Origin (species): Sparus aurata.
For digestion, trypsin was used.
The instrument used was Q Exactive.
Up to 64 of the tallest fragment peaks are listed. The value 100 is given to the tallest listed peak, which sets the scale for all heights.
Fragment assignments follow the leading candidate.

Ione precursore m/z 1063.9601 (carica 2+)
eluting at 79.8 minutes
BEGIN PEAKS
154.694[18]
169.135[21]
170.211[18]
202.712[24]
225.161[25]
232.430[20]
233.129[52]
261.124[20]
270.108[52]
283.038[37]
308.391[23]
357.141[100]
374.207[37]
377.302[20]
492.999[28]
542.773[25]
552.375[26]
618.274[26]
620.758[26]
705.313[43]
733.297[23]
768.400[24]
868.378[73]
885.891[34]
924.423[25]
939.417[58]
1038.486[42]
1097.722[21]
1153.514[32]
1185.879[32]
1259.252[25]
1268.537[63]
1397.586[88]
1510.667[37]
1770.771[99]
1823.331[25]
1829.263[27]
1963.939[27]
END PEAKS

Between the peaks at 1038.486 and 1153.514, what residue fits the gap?
With a residue mass of 115.027, aspartate (D) matches the gap of 115.028.

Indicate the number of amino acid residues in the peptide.
19 residues.

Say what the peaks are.
internal PY-CO (233.129); internal PY (261.124); internal PGD (270.108); b4 (357.141); internal PYL (374.207); internal PYLED (618.274); y6 (705.313); y7 (868.378); y15++ (885.891); y8 (939.417); y9 (1038.486); y10 (1153.514); y11 (1268.537); y12 (1397.586); y13 (1510.667); y15 (1770.771)

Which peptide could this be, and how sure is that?
SPGDPYLEDDVAYNSEAER
Match confidence: 99%

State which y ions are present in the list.
y6, y7, y8, y9, y10, y11, y12, y13 and y15.

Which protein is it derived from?
Metalloendopeptidase (LOC115586111, A0A671X9Q6), residues 40 to 58.

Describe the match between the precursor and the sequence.
Expected m/z 1063.9611; deviation -0.9 ppm.

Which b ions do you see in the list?
b4.